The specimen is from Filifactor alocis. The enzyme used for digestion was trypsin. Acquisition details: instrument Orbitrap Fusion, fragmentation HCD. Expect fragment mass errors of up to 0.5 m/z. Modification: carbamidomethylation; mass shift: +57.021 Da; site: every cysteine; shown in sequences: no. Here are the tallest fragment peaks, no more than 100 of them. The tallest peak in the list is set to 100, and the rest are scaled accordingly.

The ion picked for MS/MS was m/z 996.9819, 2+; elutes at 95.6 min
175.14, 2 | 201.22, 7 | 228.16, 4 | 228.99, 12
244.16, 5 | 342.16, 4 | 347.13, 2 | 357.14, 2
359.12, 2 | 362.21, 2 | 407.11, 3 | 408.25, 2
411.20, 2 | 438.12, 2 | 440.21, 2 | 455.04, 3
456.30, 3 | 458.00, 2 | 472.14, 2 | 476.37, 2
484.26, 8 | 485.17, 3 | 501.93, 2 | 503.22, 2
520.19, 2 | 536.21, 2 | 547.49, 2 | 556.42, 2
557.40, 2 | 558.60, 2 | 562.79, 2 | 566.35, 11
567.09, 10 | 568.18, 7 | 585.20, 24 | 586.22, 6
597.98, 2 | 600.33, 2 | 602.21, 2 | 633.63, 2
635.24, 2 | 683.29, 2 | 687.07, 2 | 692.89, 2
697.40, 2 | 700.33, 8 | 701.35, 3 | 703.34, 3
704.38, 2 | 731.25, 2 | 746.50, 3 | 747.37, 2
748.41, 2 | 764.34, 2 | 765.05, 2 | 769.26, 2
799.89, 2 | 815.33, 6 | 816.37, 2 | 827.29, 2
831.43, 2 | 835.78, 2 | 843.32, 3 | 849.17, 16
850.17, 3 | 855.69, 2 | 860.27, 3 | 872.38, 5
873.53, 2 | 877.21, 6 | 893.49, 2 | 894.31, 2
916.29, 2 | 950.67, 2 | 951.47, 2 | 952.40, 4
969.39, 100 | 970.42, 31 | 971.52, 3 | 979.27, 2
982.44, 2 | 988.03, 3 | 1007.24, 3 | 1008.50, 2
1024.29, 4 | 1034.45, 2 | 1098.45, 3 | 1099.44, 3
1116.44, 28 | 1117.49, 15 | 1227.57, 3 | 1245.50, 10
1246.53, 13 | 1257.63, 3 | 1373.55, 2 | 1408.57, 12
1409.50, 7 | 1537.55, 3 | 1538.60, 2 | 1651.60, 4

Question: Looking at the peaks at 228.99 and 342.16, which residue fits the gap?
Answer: The residue mass of leucine or isoleucine (L/I) is 113.08, which matches the gap of 113.17.

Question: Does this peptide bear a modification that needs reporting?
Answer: No modification to report.

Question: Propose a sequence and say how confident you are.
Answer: DLLNEYEFPGDDTPIVR
P(correct): 98%

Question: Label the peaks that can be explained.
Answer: 228.99 (b2), 342.16 (b3), 484.26 (y4), 558.60 (y10²⁺), 567.09 (b5-H2O), 585.20 (b5 or y5), 700.33 (y6), 701.35 (y6 M+1), 815.33 (y7), 816.37 (y7 M+1), 849.17 (a7), 860.27 (b7-NH3), 872.38 (y8), 873.53 (y8 M+1), 877.21 (b7), 951.47 (y9-H2O), 952.40 (y9-NH3), 969.39 (y9), 970.42 (y9 M+1), 988.03 (precursor-H2O²⁺), 1024.29 (b8), 1098.45 (y10-H2O), 1116.44 (y10), 1117.49 (y10 M+1), 1227.57 (y11-H2O), 1245.50 (y11), 1408.57 (y12), 1409.50 (y12 M+1), 1537.55 (y13), 1538.60 (y13 M+1), 1651.60 (y14)

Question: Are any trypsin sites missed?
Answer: There are none.

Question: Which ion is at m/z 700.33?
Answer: The annotation at m/z 700.33 is y6, which stands for the last 6 residues (DTPIVR), charge 1+.